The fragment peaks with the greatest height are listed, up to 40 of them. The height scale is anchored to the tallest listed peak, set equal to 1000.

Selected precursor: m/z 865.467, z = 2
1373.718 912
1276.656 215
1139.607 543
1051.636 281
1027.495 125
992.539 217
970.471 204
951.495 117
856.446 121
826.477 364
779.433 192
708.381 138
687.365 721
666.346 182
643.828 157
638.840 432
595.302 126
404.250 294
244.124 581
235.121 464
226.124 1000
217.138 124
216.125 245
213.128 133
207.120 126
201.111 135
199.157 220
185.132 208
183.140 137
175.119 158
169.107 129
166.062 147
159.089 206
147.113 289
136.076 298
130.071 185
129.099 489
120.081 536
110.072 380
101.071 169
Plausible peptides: {"GSVLPHFNVLFDGLSK": "very strong"}
Formula: C81H124N20O22
Monoisotopic mass: 1728.9199 Da
Backbone bonds with an ion: 8 of 15
Organism: Gallus gallus
Ion assignments: 110.07 imm(H) | 120.08 imm(F) | 147.11 y1 | 404.25 y4 | 595.30 int PHFNV | 638.84 y11++ | 666.35 y6 | 687.37 y12++ | 708.38 int PHFNVL | 779.43 y7 | 951.50 b9 | 992.54 y9 | 1139.61 y10 | 1276.66 y11 | 1373.72 y12

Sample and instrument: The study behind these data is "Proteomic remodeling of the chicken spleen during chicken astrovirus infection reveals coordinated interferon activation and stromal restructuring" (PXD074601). Organism: Gallus gallus. Sample details: strain: specific-pathogen-free White Leghorn; material: spleen; time: 4 days post-infection. Protein cleavage by trypsin. Spectrometer: Q Exactive.